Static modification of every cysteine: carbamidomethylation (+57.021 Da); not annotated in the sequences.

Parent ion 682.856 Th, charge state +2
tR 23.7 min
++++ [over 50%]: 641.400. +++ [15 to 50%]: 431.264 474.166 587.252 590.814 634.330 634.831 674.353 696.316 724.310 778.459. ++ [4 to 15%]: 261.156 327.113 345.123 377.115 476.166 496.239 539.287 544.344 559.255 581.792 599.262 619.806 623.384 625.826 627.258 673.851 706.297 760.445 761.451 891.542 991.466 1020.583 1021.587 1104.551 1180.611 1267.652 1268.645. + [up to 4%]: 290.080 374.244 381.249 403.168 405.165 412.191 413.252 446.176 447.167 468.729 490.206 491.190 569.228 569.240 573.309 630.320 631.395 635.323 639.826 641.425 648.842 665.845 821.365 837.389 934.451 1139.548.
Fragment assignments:
* 261.16 = y3
* 290.08 = int. CE
* 327.11 = b3-H2O
* 345.12 = b3
* 374.24 = y4
* 377.12 = int. SCE
* 381.25 = int. PLGI
* 403.17 = int. CEI
* 431.26 = y5
* 474.17 = b4
* 496.24 = b9++
* 544.34 = y6
* 559.26 = a5
* 569.24 = b5-H2O
* 587.25 = b5
* 590.81 = y11++
* 634.33 = y12++
* 634.83 = y12++ 13C
* 641.40 = y7
* 673.85 = precursor-H2O++
* 674.35 = precursor-H2O++ 13C
* 696.32 = a6
* 706.30 = b6-H2O
* 724.31 = b6
* 778.46 = y8
* 821.37 = b7
* 891.54 = y9
* 934.45 = b8
* 991.47 = b9
* 1020.58 = y10
* 1021.59 = y10 13C
* 1104.55 = b10
* 1180.61 = y11
* 1267.65 = y12
* 1268.65 = y12 13C
Likeliest peptide: PSCEIHPLGIGGK
Est. probability: 0.99
Monoisotopic mass: 1363.6918 Da
Intensity explained: 81%
Neutral mass: 1363.697 Da

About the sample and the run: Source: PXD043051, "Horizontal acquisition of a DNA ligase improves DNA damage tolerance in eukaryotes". The specimen is from Adineta vaga. Sample details: material: whole animal soluble protein extract. Digestion: trypsin. Note that the instrument was timsTOF Pro.